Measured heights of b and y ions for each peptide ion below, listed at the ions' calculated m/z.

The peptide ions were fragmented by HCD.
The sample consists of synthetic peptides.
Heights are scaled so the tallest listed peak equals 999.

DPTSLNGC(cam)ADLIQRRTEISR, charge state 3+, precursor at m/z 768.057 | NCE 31
  [175.119, 133] [y1]
  [213.087, 133] [b2]
  [314.135, 150] [b3]
  [375.235, 83] [y3]
  [381.217, 33] [y6++]
  [401.167, 117] [b4]
  [514.251, 117] [b5]
  [605.325, 33] [y5]
  [636.381, 716] [y10++]
  [693.894, 67] [y11++]
  [729.413, 67] [y12++]
  [809.428, 67] [y13++]
  [837.939, 999] [y14++]
  [894.960, 167] [y15++]
  [951.502, 83] [y16++]
  [995.018, 100] [y17++]
  [1045.542, 83] [y18++]

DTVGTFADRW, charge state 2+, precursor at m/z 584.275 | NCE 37
  [205.097, 50] [y1]
  [217.082, 310] [b2]
  [347.669, 10] [y5++]
  [361.198, 290] [y2]
  [373.172, 20] [b4]
  [476.225, 70] [y3]
  [547.262, 290] [y4]
  [694.331, 340] [y5]
  [795.378, 230] [y6]
  [852.400, 999] [y7]
  [951.468, 230] [y8]

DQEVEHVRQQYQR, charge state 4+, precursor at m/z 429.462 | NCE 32
  [175.119, 519] [y1]
  [244.093, 120] [b2]
  [303.178, 150] [y2]
  [372.200, 559] [y8+++]
  [373.135, 20] [b3]
  [415.215, 210] [y9+++]
  [439.733, 579] [y6++]
  [448.237, 260] [y10+++]
  [466.241, 170] [y3]
  [489.267, 999] [y7++]
  [491.252, 60] [y11+++]
  [557.797, 959] [y8++]
  [594.299, 70] [y4]
  [622.318, 829] [y9++]
  [671.852, 160] [y10++]
  [722.358, 80] [y5]
  [736.374, 30] [y11++]

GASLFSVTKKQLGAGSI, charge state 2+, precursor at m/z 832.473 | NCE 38
  [129.066, 230] [b2]
  [132.102, 120] [y1]
  [216.098, 999] [b3]
  [219.134, 160] [y2]
  [276.155, 40] [y3]
  [329.182, 170] [b4]
  [347.193, 10] [y4]
  [404.214, 40] [y5]
  [476.250, 30] [b5]
  [517.298, 60] [y6]
  [551.335, 10] [y11++]
  [574.327, 10] [b11++]
  [594.851, 20] [y12++]
  [645.357, 30] [y7]
  [659.380, 10] [b13++]
  [668.385, 20] [y13++]
  [768.443, 20] [y15++]
  [773.452, 170] [y8]
  [901.547, 70] [y9]
  [1002.594, 120] [y10]
  [1019.588, 30] [b10]
  [1101.663, 40] [y11]
  [1147.647, 20] [b11]
  [1188.695, 70] [y12]
  [1260.731, 20] [b12]
  [1317.753, 20] [b13]
  [1335.763, 40] [y13]

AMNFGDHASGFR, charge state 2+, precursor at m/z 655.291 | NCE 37
  [175.119, 260] [y1]
  [203.085, 340] [b2]
  [317.128, 220] [b3]
  [322.187, 50] [y2]
  [337.672, 170] [y6++]
  [379.209, 110] [y3]
  [395.186, 50] [y7++]
  [423.696, 150] [y8++]
  [464.196, 30] [b4]
  [466.241, 370] [y4]
  [497.230, 180] [y9++]
  [537.278, 490] [y5]
  [554.252, 80] [y10++]
  [674.337, 999] [y6]
  [773.304, 20] [b7]
  [789.364, 170] [y7]
  [846.385, 659] [y8]
  [993.454, 270] [y9]
  [1107.497, 290] [y10]

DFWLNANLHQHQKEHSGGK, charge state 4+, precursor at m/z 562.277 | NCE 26
  [147.113, 10] [y1]
  [263.103, 90] [b2]
  [449.182, 50] [b3]
  [500.587, 10] [y13+++]
  [524.266, 40] [y14+++]
  [556.270, 20] [b9++]
  [562.280, 999] [y15+++]
  [568.284, 10] [y10++]
  [599.975, 460] [y16+++]
  [636.813, 30] [y11++]
  [662.001, 599] [y17+++]
  [693.355, 20] [y12++]
  [742.384, 10] [y7]
  [750.377, 50] [y13++]
  [785.895, 70] [y14++]
  [842.917, 200] [y15++]
  [899.459, 40] [y16++]

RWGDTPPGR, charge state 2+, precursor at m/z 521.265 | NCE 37
  [175.119, 420] [y1]
  [232.140, 20] [y2]
  [308.646, 20] [b5++]
  [329.193, 50] [y3]
  [343.188, 20] [b2]
  [357.172, 10] [b6++]
  [400.209, 60] [b3]
  [426.246, 280] [y4]
  [515.236, 999] [b4]
  [527.294, 919] [y5]
  [616.284, 460] [b5]
  [699.342, 150] [y7]
  [713.337, 20] [b6]
  [810.389, 10] [b7]
  [867.411, 110] [b8]
  [885.421, 250] [y8]

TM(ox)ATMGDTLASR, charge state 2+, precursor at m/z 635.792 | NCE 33
  [175.119, 110] [y1]
  [249.090, 659] [b2]
  [262.151, 70] [y2]
  [320.127, 240] [b3]
  [333.188, 100] [y3]
  [421.175, 110] [b4]
  [446.272, 50] [y4]
  [547.320, 360] [y5]
  [585.268, 20] [y11++]
  [662.347, 90] [y6]
  [719.368, 629] [y7]
  [850.409, 529] [y8]
  [951.456, 569] [y9]
  [1022.494, 999] [y10]
  [1169.529, 10] [y11]

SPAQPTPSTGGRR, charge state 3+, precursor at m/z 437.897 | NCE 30
  [175.119, 40] [y1]
  [185.092, 170] [b2]
  [256.129, 120] [b3]
  [365.701, 290] [y7++]
  [384.188, 60] [b4]
  [416.225, 80] [y8++]
  [445.263, 10] [y4]
  [464.752, 999] [y9++]
  [528.781, 150] [y10++]
  [546.311, 10] [y5]
  [564.299, 430] [y11++]
  [569.286, 10] [b12++]
  [612.826, 30] [y12++]
  [633.343, 10] [y6]
  [730.395, 80] [y7]
  [831.443, 10] [y8]
  [928.496, 30] [y9]

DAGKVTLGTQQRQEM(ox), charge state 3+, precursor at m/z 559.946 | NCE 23
  [166.053, 729] [y1]
  [187.071, 280] [b2]
  [244.093, 20] [b3]
  [295.096, 160] [y2]
  [343.198, 20] [b7++]
  [354.161, 90] [y5++]
  [371.708, 70] [b8++]
  [372.188, 50] [b4]
  [418.190, 280] [y6++]
  [422.232, 250] [b9++]
  [423.154, 70] [y3]
  [468.714, 180] [y7++]
  [471.256, 80] [b5]
  [486.261, 190] [b10++]
  [497.225, 180] [y8++]
  [550.291, 160] [b11++]
  [572.304, 150] [b6]
  [579.255, 470] [y4]
  [604.290, 30] [y10++]
  [628.341, 270] [b12++]
  [653.825, 30] [y11++]
  [685.388, 250] [b7]
  [692.371, 450] [b13++]
  [707.314, 729] [y5]
  [717.872, 20] [y12++]
  [742.409, 260] [b8]
  [746.383, 330] [y13++]
  [756.892, 999] [b14++]
  [835.373, 210] [y6]
  [843.457, 150] [b9]
  [936.420, 20] [y7]
  [971.516, 40] [b10]
  [993.442, 40] [y8]

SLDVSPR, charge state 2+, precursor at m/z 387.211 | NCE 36
  [175.119, 260] [y1]
  [201.123, 220] [b2]
  [272.172, 210] [y2]
  [316.150, 60] [b3]
  [359.204, 270] [y3]
  [458.272, 849] [y4]
  [573.299, 999] [y5]
  [686.383, 20] [y6]

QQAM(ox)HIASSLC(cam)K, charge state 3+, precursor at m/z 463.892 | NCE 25
  [147.113, 100] [y1]
  [257.124, 60] [b2]
  [306.632, 70] [b5++]
  [307.143, 160] [y2]
  [363.174, 50] [b6++]
  [398.692, 30] [b7++]
  [420.228, 90] [y3]
  [442.208, 20] [b8++]
  [507.260, 180] [y4]
  [531.757, 360] [y9++]
  [567.276, 879] [y10++]
  [594.292, 559] [y5]
  [631.305, 40] [y11++]
  [665.329, 999] [y6]
  [778.413, 150] [y7]
  [915.472, 60] [y8]